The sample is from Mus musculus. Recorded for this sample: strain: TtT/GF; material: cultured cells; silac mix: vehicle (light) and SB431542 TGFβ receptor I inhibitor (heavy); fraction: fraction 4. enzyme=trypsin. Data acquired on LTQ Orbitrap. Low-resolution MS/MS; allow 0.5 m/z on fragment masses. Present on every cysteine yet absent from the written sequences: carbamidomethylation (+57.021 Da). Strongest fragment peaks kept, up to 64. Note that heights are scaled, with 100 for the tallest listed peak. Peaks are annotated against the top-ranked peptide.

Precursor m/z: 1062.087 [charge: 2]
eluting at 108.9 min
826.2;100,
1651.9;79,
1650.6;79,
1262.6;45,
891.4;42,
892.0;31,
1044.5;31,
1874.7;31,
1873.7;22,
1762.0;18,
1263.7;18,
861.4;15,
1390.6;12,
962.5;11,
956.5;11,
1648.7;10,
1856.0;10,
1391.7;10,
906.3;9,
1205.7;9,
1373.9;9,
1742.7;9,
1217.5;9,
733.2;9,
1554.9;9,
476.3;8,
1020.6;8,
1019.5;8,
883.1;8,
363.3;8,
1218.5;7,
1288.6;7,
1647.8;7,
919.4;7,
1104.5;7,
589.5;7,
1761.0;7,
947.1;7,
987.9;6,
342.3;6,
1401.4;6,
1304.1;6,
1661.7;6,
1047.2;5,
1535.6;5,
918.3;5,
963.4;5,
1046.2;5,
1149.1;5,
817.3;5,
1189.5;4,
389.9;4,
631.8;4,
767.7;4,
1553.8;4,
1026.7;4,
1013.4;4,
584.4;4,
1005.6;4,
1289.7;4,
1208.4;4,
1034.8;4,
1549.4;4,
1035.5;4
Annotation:
363.3 → y3+ +LPK(+6)
476.3 → y4+ +L
589.5 → y5+ +I
906.3 → y8+ +SMV
1019.5 → y9+ +L
1205.7 → y11+ +GE
1262.6 → y12+ +G
631.8 → y12++
1390.6 → y13+ +Q
1553.8 → y14+ +Y
1650.6 → y15+ +P
826.2 → y15++
891.4 → y16++ +M
733.2 → b6+
861.4 → b7+ +Q
918.3 → b8+ +G
1104.5 → b10+ +GE
1217.5 → b11+ +L
1647.8 → b15+
1873.7 → b17+ +LL
1535.6 → y14-H2O+
1742.7 → b16-H2O+
1856.0 → b17-H2O+
1189.5 → a11+
1218.5 → b11+ iso1
1263.7 → y12+ iso1
1391.7 → y13+ iso1
1874.7 → b17+ iso1
Best hit: VLEMPYQGGELSMVILLPK(+6)
Confidence: firm, 99%
Formula: C91[13C]6H161N21O27S2 | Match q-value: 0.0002 | Neutral mass: 2122.159 Da